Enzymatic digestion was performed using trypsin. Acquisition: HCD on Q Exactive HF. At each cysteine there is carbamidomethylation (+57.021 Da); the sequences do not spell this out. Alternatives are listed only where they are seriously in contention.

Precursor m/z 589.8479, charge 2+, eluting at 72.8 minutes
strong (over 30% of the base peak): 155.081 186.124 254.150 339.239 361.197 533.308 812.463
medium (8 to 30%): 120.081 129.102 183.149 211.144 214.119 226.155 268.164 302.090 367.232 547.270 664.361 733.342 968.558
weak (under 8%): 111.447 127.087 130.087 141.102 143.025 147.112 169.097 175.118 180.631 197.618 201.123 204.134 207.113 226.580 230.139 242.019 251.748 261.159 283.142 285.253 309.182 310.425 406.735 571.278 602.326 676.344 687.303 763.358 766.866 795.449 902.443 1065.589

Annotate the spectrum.
y(1)-H2O at 129.10, y(1)-NH3 at 130.09, y(1) at 147.11, a(2) at 183.15, y(2)-H2O at 186.12, y(2) at 204.13, b(2) at 211.14, internal PGV at 254.15, b(3) at 268.16, a(4) at 339.24, b(4) at 367.23, y(8) 2+ at 406.74, y(11) 2+ at 533.31, y(6) at 602.33, y(8)-NH3 at 795.45, y(8) at 812.46, y(10) at 968.56, y(11) at 1065.59

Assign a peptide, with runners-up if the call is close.
IPGVPINGLNGK
Match confidence: near certain

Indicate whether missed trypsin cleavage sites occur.
None.

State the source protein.
Peptide ABC transporter permease (BSQ49_01070, A0A3S6QMB8, Liquorilactobacillus hordei), residues 87 to 98.

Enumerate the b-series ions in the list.
b2, b3 and b4.